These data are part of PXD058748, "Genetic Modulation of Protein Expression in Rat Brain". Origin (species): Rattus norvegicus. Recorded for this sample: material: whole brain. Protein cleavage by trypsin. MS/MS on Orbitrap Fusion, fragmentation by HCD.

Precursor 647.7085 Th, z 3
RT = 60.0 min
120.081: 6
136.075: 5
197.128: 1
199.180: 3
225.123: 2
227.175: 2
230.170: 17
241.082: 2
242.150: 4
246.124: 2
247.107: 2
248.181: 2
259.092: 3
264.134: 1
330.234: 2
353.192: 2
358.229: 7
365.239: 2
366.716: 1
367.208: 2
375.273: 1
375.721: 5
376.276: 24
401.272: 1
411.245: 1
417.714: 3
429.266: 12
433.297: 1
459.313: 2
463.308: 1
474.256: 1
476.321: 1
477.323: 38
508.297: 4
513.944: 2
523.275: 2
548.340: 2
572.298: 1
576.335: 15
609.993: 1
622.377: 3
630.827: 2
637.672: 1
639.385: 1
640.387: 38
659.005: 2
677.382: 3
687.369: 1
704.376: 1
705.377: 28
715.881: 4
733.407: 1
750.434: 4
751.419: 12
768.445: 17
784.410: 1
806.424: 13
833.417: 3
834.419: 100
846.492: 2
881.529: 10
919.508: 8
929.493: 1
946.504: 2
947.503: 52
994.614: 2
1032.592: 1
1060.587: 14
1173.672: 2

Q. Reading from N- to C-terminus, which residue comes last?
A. Lysine, symbol K.

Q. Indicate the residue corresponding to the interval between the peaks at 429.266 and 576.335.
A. Gap: 147.069 | Match: phenylalanine (F) | Residue mass: 147.068

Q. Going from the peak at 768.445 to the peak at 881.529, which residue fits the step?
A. The spacing comes out at 113.084. That corresponds to leucine or isoleucine (L/I), residue mass 113.084.

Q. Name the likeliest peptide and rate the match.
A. (+229.16)-QAFEEIILQYTK(+229.16)
Assignment confidence: 99%

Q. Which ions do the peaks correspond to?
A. 120.081 [imm F]; 136.075 [imm Y]; 199.180 [int. II-CO]; 227.175 [int. II]; 230.170 [intact tag]; 241.082 [int. EE-H2O]; 242.150 [int. LQ]; 259.092 [int. EE]; 330.234 [a(1)]; 358.229 [b(1)]; 375.721 [y(4)-H2O^2]; 376.276 [y(1)]; 401.272 [a(2)]; 429.266 [b(2)]; 459.313 [y(2)-H2O]; 477.323 [y(2)]; 548.340 [a(3)]; 576.335 [b(3)]; 622.377 [y(3)-H2O]; 640.387 [y(3)]; 677.382 [a(4)]; 687.369 [b(4)-H2O]; 705.377 [b(4)]; 750.434 [y(4)-H2O]; 751.419 [y(4)-NH3]; 768.445 [y(4)]; 806.424 [a(5)]; 834.419 [b(5)]; 881.529 [y(5)]; 919.508 [a(6)]; 929.493 [b(6)-H2O]; 947.503 [b(6)]; 994.614 [y(6)]; 1032.592 [a(7)]; 1060.587 [b(7)]; 1173.672 [b(8)]

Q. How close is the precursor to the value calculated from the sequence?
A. Error +0.6 ppm vs. calculated m/z 647.7081.

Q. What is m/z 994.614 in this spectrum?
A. m/z 994.614 is due to y(6), that is, the last 6 residues (ILQYTK), charge 1+.

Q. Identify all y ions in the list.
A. y1, y2, y3, y4, y5 and y6.